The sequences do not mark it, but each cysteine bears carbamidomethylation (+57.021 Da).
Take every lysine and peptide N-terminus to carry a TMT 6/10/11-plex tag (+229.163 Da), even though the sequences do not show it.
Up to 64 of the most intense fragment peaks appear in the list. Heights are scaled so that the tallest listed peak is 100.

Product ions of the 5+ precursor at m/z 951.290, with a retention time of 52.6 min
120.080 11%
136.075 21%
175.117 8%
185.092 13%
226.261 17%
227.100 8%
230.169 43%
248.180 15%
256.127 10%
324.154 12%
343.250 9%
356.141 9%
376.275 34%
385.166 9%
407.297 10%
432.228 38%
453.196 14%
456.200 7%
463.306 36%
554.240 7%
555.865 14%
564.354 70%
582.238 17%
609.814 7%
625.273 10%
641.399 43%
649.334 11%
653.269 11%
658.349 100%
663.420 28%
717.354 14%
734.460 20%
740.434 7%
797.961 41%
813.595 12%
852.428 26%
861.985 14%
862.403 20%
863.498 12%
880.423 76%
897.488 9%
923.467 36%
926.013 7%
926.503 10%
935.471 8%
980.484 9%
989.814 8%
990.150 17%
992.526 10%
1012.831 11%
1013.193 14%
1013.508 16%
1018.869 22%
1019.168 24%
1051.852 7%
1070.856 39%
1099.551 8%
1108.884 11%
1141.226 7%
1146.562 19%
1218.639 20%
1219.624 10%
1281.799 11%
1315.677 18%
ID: ILKPAEGNPTDQAGFSEDRDFGYSVGLNPPEEEAVTSK [fairly confident]
Mods: only the fixed ones
Chemical formula: C201[13C]12H330N49[15N]3O70
Calculated mass: 4751.4175 Da
Matched intensity: 62%
Cleavages seen: 21 of 37
Peaks accounted for:
* 376.28 = y1+
* 463.31 = y2+
* 564.35 = y3+
* 663.42 = y4+
* 734.46 = y5+
* 863.50 = y6+
* 992.53 = y7+
* 1218.64 = y9+
* 609.81 = y9++
* 1315.68 = y10+
* 658.35 = y10++
* 343.25 = b1+
* 813.60 = b3+
* 407.30 = b3++
* 555.87 = b6++
* 1281.80 = b8+
* 641.40 = b8++
* 740.43 = b10++
* 797.96 = b11++
* 861.99 = b12++
* 926.01 = b14++
* 935.47 = b22+++
* 989.81 = b23+++
* 1051.85 = b25+++
* 1070.86 = b26+++
* 1146.56 = b28+++
* 649.33 = y10-H2O++
* 227.10 = int(PE)
* 324.15 = int(PPE)
* 356.14 = int(PEE)
* 453.20 = int(PPEE)
* 582.24 = int(PPEEE)
* 120.08 = imm F
* 136.08 = imm Y
* 230.17 = whole tag
* 990.15 = b23+++ 13C

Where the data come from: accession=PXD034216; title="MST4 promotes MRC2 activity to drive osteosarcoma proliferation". The material is from Homo sapiens. The protease used was trypsin. For these measurements the instrument was Orbitrap Fusion and fragmentation was done by HCD.